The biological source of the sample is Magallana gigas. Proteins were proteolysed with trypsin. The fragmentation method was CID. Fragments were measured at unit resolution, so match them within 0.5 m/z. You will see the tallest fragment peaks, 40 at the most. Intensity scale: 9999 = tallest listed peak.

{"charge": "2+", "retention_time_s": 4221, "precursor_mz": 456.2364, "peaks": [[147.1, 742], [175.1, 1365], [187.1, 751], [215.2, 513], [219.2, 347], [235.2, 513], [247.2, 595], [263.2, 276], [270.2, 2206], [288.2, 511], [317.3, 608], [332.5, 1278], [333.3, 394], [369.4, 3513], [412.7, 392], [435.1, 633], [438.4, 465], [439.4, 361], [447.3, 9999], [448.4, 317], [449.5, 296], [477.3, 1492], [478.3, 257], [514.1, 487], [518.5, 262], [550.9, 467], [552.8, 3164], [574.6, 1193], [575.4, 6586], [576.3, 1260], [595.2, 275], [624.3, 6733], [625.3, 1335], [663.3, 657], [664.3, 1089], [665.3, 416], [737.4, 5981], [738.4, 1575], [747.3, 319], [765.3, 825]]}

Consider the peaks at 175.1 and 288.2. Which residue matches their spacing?
Spacing 113.1 -> leucine or isoleucine (L/I), residue mass 113.1.

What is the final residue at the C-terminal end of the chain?
K, that is, lysine.

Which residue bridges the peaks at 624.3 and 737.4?
The match is leucine or isoleucine (L/I): gap 113.1, residue mass 113.1.

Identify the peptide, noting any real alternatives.
SSLFC[+57.0215]GLK (very strong, 99%)

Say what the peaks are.
175.1 = b2; 270.2 = b3-H2O; 288.2 = b3; 317.3 = y3; 369.4 = y6++; 412.7 = y7++; 435.1 = b4; 447.3 = p-H2O++; 477.3 = y4; 478.3 = y4 iso1; 595.2 = b5; 624.3 = y5; 625.3 = y5 iso1; 737.4 = y6; 738.4 = y6 iso1; 747.3 = b7-H2O; 765.3 = b7